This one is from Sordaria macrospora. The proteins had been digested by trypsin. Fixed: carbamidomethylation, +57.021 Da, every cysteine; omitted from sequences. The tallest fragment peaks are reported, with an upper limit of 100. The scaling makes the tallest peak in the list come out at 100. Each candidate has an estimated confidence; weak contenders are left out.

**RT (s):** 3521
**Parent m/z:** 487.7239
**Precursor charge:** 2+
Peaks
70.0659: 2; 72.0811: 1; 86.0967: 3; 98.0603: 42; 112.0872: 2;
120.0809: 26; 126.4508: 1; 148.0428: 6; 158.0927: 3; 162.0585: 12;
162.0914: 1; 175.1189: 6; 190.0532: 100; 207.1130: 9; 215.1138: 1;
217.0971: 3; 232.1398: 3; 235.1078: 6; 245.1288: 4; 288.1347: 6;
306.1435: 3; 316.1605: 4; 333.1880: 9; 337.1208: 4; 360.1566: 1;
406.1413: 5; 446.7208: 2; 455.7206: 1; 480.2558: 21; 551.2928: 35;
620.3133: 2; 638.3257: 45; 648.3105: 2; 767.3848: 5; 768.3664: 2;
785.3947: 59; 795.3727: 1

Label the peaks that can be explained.
y1 +R	175.1189
y2 +G	232.1398
y3 +T	333.1880
y4 +F	480.2558
y5 +A	551.2928
y6 +S	638.3257
y7 +F	785.3947
b1 +[Acetyl]-M[Oxidation]	190.0532
b2 +F	337.1208
y1-NH3	158.0927
y2-NH3	215.1138
y3-NH3	316.1605
y6-H2O	620.3133
y7-H2O	767.3848
y7-NH3	768.3664
b3-CH4SO	360.1566
b3-H2O	406.1413
a1	162.0585
precursor-CH4SO^2	455.7206
int FS-CO	207.1130
int FS-H2O	217.0971
int FS	235.1078
int FSA-H2O	288.1347
int FSA	306.1435
imm R-NH3	112.0872
imm F	120.0809

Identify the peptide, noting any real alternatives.
1. [Acetyl]-M[Oxidation]FSAFTGR, probability 99%